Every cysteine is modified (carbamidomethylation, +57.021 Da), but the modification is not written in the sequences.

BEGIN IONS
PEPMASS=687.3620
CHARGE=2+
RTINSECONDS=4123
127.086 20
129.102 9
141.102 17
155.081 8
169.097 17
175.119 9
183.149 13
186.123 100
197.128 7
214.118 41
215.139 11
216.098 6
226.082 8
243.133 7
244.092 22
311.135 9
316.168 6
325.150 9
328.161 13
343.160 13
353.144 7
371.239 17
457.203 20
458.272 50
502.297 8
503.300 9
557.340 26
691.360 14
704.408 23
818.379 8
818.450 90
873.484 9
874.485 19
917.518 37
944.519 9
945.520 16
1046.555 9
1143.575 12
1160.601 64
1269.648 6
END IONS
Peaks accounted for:
- 186.123: a2
- 818.450: y7
- 1160.601: y10
- 458.272: y4
- 214.118: b2
- 917.518: y8
- 557.340: y5
- 704.408: y6
- 244.092: internal-NE
- 457.203: b4
- 371.239: y3
- 328.161: b3
- 343.160: internal-VNE
- 1143.575: y10-NH3
- 311.135: b3-NH3
- 325.150: internal-VNE-H2O
- 175.119: y1
- 1046.555: y9
- 226.082: internal-NE-H2O
- 197.128: internal-PV
- 216.098: internal-NE-CO
Candidates:
1. NVNEVNFVSPVR: 0.99
Calculated mass: 1372.7099 Da
Error: -0.3 ppm
Matched intensity: 73%
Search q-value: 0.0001
From protein: Dipeptidyl peptidase 1 (CTSC, A0A671UTY8)
Measured neutral mass: 1372.709 Da
Order not fixed by the main ion series: N1-V2, P10-V11

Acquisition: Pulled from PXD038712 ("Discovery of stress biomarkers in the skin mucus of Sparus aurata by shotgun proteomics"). The origin of the sample is Sparus aurata. Sample conditions: material: skin mucus; treatment: hypoxia. Protease used: trypsin. Acquisition instrument: Q Exactive.